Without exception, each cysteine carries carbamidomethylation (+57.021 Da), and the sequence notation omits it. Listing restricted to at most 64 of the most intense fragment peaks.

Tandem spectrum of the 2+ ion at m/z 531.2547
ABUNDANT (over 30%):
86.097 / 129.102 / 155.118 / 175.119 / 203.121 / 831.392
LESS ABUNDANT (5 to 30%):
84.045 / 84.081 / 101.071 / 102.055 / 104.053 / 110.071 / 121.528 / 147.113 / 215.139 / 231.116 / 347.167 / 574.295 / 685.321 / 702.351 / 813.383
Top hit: VMEQNLGDR
ID confidence: secure, 99%
Monoisotopic mass: 1060.4971 Da
Error: -2.2 ppm
Explained intensity: 69%
Backbone bonds with an ion: 5 of 8
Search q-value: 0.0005
Protein: Leucine carboxyl methyltransferase 1 (lcmt-1, P46554)
Protein's organism: Caenorhabditis elegans
Observed mass: 1060.495 Da
Labelled peaks: 84.045 [immonium E-H2O] | 86.097 [immonium L/I] | 101.071 [immonium Q] | 102.055 [immonium E] | 104.053 [immonium M] | 175.119 [y1] | 203.121 [a2] | 231.116 [b2] | 347.167 [y3] | 574.295 [y5] | 685.321 [y6-NH3] | 702.351 [y6] | 813.383 [y7-H2O] | 831.392 [y7]

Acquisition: The specimen is from Caenorhabditis elegans. Sample details: material: whole animals, neuronal proteins labelled by TurboID; genotype: pan-neuronal pkc-1(A160E) gain of function; pan-neuronal TurboID; time: young adult; extract: streptavidin-enriched proteins, total peptides. Peptides were produced with trypsin as the protease. Recorded with HCD fragmentation (instrument: Q Exactive HF).